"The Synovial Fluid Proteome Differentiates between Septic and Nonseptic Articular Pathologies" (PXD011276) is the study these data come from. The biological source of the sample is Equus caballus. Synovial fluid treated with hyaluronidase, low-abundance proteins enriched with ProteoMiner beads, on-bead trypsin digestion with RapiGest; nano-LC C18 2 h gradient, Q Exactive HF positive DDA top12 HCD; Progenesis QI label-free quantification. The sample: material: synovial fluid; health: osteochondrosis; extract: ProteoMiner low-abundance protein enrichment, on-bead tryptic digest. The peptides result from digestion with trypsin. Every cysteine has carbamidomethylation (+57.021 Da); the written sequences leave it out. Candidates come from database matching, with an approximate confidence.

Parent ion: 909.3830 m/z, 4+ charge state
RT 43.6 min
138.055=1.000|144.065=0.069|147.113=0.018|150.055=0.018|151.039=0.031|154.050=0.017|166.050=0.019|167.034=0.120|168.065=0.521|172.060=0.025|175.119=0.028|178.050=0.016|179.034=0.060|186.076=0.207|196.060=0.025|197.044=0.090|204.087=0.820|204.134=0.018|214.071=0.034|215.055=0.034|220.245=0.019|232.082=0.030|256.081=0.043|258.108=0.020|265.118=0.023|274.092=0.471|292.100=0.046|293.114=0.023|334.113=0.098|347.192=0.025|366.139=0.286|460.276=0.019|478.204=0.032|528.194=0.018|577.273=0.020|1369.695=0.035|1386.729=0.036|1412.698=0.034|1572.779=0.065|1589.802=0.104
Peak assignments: 147.11 y1; 347.19 y3; 460.28 y4; 258.11 b2; 138.06 HexNAc fragment oxonium; 144.07 HexNAc fragment oxonium; 168.07 HexNAc-2H2O oxonium; 186.08 HexNAc-H2O oxonium; 204.09 HexNAc oxonium; 274.09 NeuAc-H2O oxonium; 292.10 NeuAc oxonium; 366.14 HexHexNAc oxonium; 528.19 Hex2HexNAc oxonium; 1386.73 Y0; 1589.80 Y1
Best match: QELN[+2245.7990]NSLQLAEK picked at isotope +2
Chance of being right: 0.90
Molecular formula: C144H238N24O83
Monoisotopic mass: 3631.5141 Da
From protein: Clusterin (CLU, Q29482)
Position in protein: 325-336
Precursor neutral mass: 3633.503 Da (M+2 peak)
Order not fixed by the main ion series: Q1-E2, L3-Q8, A10-E11